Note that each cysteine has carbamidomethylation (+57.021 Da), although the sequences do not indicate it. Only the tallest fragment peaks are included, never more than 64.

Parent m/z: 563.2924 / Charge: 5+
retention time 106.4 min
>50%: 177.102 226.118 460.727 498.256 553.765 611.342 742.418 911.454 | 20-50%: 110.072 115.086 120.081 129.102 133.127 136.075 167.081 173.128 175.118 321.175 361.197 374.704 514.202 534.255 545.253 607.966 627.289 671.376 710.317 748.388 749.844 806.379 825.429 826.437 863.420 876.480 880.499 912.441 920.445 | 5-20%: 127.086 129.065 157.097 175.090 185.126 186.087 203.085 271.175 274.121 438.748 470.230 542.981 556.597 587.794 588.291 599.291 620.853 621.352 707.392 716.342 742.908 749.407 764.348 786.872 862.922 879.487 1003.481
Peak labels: 321.175: y3 +SSK | 749.844: y13^2+ | 806.379: y14^2+ +L | 862.922: y15^2+ +L | 911.454: y16^2+ +P | 607.966: y16^3+ | 1003.481: y18^2+ +PS | 129.102: y1-H2O | 742.418: b14-H2O^2+ | 742.908: b14-NH3^2+ | 110.072: immonium H | 863.420: y15^2+ iso1
Call: LNKPQPQPSPLLSTHHTQEEDISSK picked at isotope +1, very likely
Mods: none
Share of listed intensity explained: 21%
Backbone bonds with an ion: 6 of 24
From protein: DNA excision repair protein ERCC-6-like (ERCC6L, Q2NKX8)
Observed mass: 2811.426 Da (M+1 peak)
Order not shown by the fragments: L1-Q7, P8-S9, S13-I22, S23-K25

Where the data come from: Sample species: Homo sapiens. Conditions of this sample: strain: HCT116; material: cells; medium: SILAC RPMI 1640 with dialysed fetal bovine serum; method: triple SILAC, Q Exactive DDA Top12 proteome. Proteins were subjected to digestion with trypsin. These are HCD spectra.